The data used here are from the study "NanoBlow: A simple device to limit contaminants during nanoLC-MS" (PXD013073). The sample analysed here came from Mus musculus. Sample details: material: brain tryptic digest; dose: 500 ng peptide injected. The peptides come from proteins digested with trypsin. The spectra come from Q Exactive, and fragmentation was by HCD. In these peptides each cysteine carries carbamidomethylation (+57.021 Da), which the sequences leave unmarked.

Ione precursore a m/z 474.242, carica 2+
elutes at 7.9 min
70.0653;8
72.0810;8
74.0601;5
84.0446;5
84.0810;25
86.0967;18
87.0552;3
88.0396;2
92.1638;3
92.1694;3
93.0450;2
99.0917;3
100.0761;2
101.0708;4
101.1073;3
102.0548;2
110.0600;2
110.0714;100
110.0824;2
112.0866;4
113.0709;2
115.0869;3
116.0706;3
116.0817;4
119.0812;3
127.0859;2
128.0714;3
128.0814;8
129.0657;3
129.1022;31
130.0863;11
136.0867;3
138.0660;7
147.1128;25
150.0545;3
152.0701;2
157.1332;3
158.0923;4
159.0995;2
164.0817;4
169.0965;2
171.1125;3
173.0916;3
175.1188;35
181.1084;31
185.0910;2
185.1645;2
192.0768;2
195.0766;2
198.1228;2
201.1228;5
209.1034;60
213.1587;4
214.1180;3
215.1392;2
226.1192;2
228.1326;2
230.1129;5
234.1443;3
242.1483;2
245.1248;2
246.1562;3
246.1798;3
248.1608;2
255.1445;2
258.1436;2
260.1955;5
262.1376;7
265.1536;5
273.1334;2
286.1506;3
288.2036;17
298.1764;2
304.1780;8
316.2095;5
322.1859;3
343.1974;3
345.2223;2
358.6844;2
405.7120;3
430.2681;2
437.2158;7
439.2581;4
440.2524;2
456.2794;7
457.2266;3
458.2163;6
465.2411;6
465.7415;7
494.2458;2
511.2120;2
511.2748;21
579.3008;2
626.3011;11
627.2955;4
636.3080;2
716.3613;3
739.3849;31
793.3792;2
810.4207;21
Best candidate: HALDAHQR, probability 0.90
Modified residues: none | Share of listed intensity explained: 54% | Cleavages seen: 5 of 7 | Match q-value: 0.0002 | Precursor neutral mass: 946.469 Da | Order taken from the database: A5-Q7
Fragment ions: 84.0446 imm. Q-17, 86.0967 imm. L/I, 88.0396 imm. D, 101.0708 imm. Q, 110.0714 imm. H, 112.0866 imm. R-17, 158.0923 y1-17, 175.1188 y1, 181.1084 a2, 209.1034 b2, 286.1506 y2-17, 304.1780 b3-18, 322.1859 b3, 405.7120 y7(2+), 437.2158 b4, 465.2411 precursor-18(2+), 465.7415 precursor-18(2+) iso1, 494.2458 y4-17, 511.2748 y4, 626.3011 y5, 627.2955 b6-18, 739.3849 y6, 810.4207 y7